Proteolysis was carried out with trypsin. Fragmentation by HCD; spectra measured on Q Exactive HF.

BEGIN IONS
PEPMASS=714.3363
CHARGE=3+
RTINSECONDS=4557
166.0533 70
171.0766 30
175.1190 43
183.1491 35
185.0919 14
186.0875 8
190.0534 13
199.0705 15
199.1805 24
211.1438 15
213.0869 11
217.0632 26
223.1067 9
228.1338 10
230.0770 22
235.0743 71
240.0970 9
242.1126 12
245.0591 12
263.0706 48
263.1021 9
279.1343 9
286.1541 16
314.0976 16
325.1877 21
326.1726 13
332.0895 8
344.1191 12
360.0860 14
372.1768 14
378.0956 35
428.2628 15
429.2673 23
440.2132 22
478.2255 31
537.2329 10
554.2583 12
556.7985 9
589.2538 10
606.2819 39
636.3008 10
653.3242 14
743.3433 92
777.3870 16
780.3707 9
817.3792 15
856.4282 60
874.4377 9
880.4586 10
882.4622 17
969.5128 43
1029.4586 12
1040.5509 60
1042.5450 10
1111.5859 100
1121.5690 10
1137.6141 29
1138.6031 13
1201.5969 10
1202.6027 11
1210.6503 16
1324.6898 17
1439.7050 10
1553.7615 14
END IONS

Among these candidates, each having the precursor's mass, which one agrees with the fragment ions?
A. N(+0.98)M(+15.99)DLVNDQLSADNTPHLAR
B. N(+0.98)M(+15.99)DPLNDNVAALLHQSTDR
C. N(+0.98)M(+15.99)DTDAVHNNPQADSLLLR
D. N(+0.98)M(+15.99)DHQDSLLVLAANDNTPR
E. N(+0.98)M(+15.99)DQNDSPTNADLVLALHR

Answer: B

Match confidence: 0.99
Marked peaks: 175.1190 y1; 183.1491 PL-28 internal; 185.0919 DP-28 internal; 199.0705 b2-64; 211.1438 PL internal; 213.0869 DP internal; 228.1338 LN internal; 230.0770 ND internal; 235.0743 a2; 245.0591 b2-18; 263.0706 b2; 314.0976 b3-64; 325.1877 PLN internal; 326.1726 DPL internal; 344.1191 NDN internal; 360.0860 b3-18; 372.1768 y6^2; 378.0956 b3; 440.2132 DPLN internal; 478.2255 y4; 554.2583 PLNDN internal; 589.2538 y5-17; 606.2819 y5; 653.3242 PLNDNV internal; 743.3433 y6; 777.3870 y14^2; 856.4282 y7; 882.4622 y16^2; 969.5128 y8; 1040.5509 y9; 1111.5859 y10; 1210.6503 y11; 1324.6898 y12; 1439.7050 y13; 1553.7615 y14